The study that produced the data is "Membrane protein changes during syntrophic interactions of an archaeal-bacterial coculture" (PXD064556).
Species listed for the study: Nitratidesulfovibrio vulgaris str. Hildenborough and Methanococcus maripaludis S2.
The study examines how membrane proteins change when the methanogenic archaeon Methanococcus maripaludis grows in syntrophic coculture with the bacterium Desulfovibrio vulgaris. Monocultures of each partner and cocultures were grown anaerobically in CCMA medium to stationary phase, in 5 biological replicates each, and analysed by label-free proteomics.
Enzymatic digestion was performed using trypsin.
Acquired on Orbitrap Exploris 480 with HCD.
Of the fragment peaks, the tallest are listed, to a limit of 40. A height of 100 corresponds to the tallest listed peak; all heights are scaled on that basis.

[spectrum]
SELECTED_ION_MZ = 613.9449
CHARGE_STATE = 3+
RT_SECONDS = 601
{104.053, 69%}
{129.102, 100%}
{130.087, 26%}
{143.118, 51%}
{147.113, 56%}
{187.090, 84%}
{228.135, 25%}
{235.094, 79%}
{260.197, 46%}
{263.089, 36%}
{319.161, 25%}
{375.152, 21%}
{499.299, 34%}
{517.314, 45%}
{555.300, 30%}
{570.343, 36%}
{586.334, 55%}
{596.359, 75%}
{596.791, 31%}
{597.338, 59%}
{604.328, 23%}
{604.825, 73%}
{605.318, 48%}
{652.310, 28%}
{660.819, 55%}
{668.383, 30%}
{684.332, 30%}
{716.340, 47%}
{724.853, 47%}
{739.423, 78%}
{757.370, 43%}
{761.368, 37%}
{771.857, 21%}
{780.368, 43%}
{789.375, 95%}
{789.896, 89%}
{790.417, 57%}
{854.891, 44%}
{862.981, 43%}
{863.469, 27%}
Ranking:
  MMEQQNAQIRDNM(+15.99)SK	90%
Share of listed intensity explained: 41% | Bond coverage: 6 of 14 | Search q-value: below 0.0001 | Species: Methanococcus maripaludis | Measured neutral mass: 1838.813 Da | Order taken from the database: N6-S14
Interpreted peaks: imm M (104.053) | y1-H2O (129.102) | y1-NH3 (130.087) | y1 (147.113) | a2 (235.094) | b2 (263.089) | y10 2+ (596.791) | y11-NH3 2+ (652.310) | y11 2+ (660.819) | y12-NH3 2+ (716.340) | y12 2+ (724.853) | y13-CH4SO 2+ (757.370) | y13-H2O 2+ (780.368) | y13 2+ (789.375) | y14 2+ (854.891)